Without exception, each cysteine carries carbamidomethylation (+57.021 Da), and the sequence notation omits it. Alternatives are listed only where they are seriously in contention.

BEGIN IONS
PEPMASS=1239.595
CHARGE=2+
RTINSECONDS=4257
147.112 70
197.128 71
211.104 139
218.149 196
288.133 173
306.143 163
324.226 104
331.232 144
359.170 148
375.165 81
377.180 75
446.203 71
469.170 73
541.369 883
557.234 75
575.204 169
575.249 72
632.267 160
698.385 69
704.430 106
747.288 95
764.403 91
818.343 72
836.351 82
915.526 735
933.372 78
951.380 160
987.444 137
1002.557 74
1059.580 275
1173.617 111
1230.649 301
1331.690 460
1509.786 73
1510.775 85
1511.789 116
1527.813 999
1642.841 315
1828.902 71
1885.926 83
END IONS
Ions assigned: 147.112 y1 +K, 218.149 y2 +A, 331.232 y3 +L, 541.369 y5 +PL, 704.430 y6 +Y, 915.526 y8 +PN, 1002.557 y9 +S, 1059.580 y10 +G, 1173.617 y11 +N, 1230.649 y12 +G, 1331.690 y13 +T, 1527.813 y15 +PV, 764.403 y15^2+, 1642.841 y16 +D, 1828.902 y17 +W, 1885.926 y18 +G, 306.143 b3 +GFT, 377.180 b4 +A, 836.351 b8, 951.380 b9 +D, 1509.786 y15-18, 1510.775 y15-17, 288.133 b3-18, 359.170 b4-18, 446.203 b5-18, 575.249 b6-18, 632.267 b7-18, 818.343 b8-18, 933.372 b9-18, 197.128 PV internal, 324.226 PLL internal, 375.165 PNY internal, 698.385 PNYPLL internal, 1511.789 y15-17 isotope
Likeliest peptide: GFTASEGWDPVTGNGSPNYPLLAK (confidence 0.99)
Modified residues: none | Theoretical neutral mass: 2477.1863 Da | Matched intensity: 91% | Bond coverage: 17 of 23 | Residues the ladder does not order: G1-T3, S5-E6, P10-V11, P17-N18, P20-L21

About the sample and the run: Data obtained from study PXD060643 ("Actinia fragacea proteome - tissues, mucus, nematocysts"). Source organism: Actinia fragacea. The sample: material: nematocysts; extract: SDT buffer protein extract, trypsin digest. Proteins were cut into peptides with trypsin. The experiment used Q Exactive HF as its mass spectrometer.